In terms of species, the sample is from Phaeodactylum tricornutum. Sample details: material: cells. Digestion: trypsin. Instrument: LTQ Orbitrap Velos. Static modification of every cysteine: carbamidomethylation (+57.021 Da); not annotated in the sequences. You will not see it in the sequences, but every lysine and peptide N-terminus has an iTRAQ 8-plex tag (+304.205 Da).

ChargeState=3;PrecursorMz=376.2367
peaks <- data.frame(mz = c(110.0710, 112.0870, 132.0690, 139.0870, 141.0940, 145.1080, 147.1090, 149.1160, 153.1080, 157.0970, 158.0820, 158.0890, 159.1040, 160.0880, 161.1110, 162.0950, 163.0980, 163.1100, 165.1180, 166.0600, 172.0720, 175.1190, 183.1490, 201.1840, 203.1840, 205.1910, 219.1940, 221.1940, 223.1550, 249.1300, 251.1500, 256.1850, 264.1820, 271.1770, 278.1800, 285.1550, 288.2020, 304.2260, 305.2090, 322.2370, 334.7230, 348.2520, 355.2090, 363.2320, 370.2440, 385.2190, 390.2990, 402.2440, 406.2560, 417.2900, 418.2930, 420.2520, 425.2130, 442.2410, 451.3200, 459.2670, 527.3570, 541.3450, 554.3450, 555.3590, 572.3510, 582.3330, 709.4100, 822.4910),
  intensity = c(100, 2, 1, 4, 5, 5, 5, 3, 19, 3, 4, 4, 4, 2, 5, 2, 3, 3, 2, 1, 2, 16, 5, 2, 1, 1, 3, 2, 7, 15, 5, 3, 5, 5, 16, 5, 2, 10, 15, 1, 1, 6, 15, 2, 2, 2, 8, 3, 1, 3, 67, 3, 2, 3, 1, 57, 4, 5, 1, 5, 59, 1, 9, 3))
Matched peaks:
175.1190	y1 +R
288.2020	y2 +L
402.2440	y3 +N
459.2670	y4 +G
572.3510	y5 +L
709.4100	y6 +H
355.2090	y6++
418.2930	b1 +L
555.3590	b2 +H
278.1800	b2++
334.7230	b3++ +L
363.2320	b4++ +G
420.2520	b5++ +N
271.1770	y2-NH3
385.2190	y3-NH3
442.2410	y4-NH3
390.2990	a1
527.3570	a2
172.0720	internal-GN
223.1550	internal-HL-CO
251.1500	internal-HL
285.1550	internal-LGN
110.0710	Imm-H
112.0870	Imm-R-NH3
Best hit: LHLGNLR [firm]
Precursor mass error: -3.8 ppm
Source protein: eIF3a PCI domain-containing protein (PTTT1_LOCUS14260, A0A8J9S606)
Location: 213-219
Species: Phaeodactylum tricornutum
Observed mass: 1125.688 Da
Residues whose order the peaks leave open: none